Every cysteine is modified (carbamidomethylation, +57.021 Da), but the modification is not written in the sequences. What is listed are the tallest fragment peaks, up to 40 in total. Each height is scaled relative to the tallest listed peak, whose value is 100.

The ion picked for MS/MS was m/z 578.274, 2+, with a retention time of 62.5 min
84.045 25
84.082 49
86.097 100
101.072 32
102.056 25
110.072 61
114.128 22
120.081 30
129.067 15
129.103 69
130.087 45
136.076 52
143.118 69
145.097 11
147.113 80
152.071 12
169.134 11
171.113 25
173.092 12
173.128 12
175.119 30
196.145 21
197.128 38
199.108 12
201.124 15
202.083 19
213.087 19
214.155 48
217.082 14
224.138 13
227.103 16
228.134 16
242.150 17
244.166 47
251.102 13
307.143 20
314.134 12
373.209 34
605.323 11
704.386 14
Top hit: QLSEYDLCK
Certainty: 90%
Chemical formula: C49H78N12O18S
Assigned peaks: immonium E-H2O 84.045, immonium K-NH3 84.082, immonium L/I 86.097, a1+ 101.072, immonium E 102.056, y1-H2O+ 129.103, y1-NH3+ 130.087, immonium Y 136.076, y1+ 147.113, a2+ 214.155, b2-H2O+ 224.138, b2+ 242.150, y2+ 307.143

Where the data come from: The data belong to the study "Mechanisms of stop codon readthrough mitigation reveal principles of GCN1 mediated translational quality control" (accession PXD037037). Organisms in this study: Caenorhabditis elegans and Homo sapiens. The study examines how metazoan cells clear proteins made by stop codon readthrough into the 3′UTR, involving the BAG6 chaperone complex and the ribosome collision sensor GCN1. Proteomics covers affinity pull-downs (GFP-Trap interactome and mRNA pull-down of a YFP reporter) from C. elegans and samples from human HEK293 cells. The digesting enzyme was trypsin. Fragmentation: HCD; instrument: Q Exactive HF.